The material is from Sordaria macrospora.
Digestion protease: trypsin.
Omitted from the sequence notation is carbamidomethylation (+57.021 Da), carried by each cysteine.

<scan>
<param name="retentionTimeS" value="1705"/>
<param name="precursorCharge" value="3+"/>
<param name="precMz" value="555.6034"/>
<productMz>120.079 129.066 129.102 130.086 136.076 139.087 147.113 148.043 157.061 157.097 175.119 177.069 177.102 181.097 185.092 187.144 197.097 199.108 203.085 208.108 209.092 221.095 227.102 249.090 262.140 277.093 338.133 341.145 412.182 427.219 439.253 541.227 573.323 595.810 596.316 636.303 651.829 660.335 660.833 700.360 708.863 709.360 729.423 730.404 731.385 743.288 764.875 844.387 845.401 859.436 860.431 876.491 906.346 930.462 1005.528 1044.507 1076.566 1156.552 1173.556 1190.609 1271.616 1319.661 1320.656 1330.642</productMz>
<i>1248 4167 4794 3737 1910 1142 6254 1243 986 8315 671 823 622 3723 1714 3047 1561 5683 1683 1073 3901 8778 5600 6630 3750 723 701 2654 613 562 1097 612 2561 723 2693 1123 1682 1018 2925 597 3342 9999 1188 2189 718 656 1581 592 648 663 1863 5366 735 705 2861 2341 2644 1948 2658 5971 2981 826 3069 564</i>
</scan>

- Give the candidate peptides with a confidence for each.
  M(ox)TPENAEFRPTLDK 99%

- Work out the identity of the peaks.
  147.113 = y1, 262.140 = y2, 573.323 = y5, 729.423 = y6, 876.491 = y7, 1005.528 = y8, 1076.566 = y9, 1190.609 = y10, 595.810 = y10^2, 1319.661 = y11, 660.335 = y11^2, 708.863 = y12^2, 249.090 = b2, 129.102 = y1-H2O, 130.086 = y1-NH3, 185.092 = b2-CH4SO, 221.095 = a2, 341.145 = int. PEN, 412.182 = int. PENA, 427.219 = int. PTLD, 541.227 = int. PENAE, 120.079 = imm F